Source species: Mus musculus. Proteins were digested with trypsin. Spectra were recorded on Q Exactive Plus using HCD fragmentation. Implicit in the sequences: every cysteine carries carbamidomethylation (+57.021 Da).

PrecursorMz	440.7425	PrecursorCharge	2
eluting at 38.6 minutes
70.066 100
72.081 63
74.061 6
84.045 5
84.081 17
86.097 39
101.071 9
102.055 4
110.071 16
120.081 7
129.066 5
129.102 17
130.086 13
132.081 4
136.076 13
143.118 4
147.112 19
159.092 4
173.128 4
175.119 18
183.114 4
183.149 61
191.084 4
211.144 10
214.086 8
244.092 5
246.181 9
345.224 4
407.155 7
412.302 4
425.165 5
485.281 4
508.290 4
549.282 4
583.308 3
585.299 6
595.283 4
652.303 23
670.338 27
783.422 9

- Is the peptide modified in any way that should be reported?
  No, none.

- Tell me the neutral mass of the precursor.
  It is 879.470 Da, since (m/z − 1.00728) × 2 gives that value.

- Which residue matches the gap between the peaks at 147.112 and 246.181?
  The gap is 99.069, which matches valine (V), residue mass 99.068.

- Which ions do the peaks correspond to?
    147.11 y1
  246.18 y2
  583.31 y5
  670.34 y6
  783.42 y7
  211.14 b2
  129.10 y1-18
  130.09 y1-17
  183.15 a2
  425.17 int(SSSY)
  70.07 imm. P
  72.08 imm. V
  84.08 imm. K-17
  86.10 imm. L/I
  136.08 imm. Y

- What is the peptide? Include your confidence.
  PISSSYVK
Confidence: 0.98

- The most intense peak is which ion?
  The peak at m/z 70.066 is imm. P: the immonium ion of proline.

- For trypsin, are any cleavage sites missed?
  None present.

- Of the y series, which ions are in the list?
  y1, y2, y5, y6 and y7.

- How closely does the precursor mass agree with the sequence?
  m/z calculated: 440.7424. Resulting error: +0.3 ppm.